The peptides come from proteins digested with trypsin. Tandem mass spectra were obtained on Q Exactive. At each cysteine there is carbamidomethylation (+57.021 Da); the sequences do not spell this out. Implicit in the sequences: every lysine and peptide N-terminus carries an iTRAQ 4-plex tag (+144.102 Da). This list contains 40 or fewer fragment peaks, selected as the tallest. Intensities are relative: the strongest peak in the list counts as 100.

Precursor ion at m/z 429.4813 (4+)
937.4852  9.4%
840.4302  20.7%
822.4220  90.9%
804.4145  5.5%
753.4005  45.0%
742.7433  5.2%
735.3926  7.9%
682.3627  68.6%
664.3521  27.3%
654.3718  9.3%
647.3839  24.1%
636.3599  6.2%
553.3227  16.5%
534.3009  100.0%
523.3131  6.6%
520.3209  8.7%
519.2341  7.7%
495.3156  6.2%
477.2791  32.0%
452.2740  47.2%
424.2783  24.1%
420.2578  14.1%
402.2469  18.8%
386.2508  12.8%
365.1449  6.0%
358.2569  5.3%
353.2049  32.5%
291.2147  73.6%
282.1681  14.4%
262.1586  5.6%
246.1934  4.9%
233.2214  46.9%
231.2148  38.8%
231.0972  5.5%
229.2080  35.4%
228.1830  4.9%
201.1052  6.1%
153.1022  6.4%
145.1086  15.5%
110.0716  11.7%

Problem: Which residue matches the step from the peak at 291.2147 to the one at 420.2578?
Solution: The gap comes to 129.0431. The residue that fits is glutamate (E), residue mass 129.0426.

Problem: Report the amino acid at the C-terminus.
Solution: K, lysine.

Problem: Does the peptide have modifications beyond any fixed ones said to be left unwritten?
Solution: Nope.

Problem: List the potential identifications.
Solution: HAVTEASPMLGGEK
Confidence in the match: firm, 99%

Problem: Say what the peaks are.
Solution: y1 at 291.21, y2 at 420.26, y3 at 477.28, y4 at 534.30, y5 at 647.38, b1 at 282.17, b2 at 353.20, b3 at 452.27, b4 at 553.32, b5 at 682.36, b6 at 753.40, b7 at 840.43, b8 at 937.49, y2-H2O at 402.25, b5-H2O at 664.35, b6-H2O at 735.39, b7-H2O at 822.42, a3 at 424.28, a5 at 654.37, internal TE at 231.10, imm(H) at 110.07, intact tag at 145.11

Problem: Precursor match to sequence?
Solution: The calculated m/z equals 429.4814; accordingly, the error equals -0.1 ppm.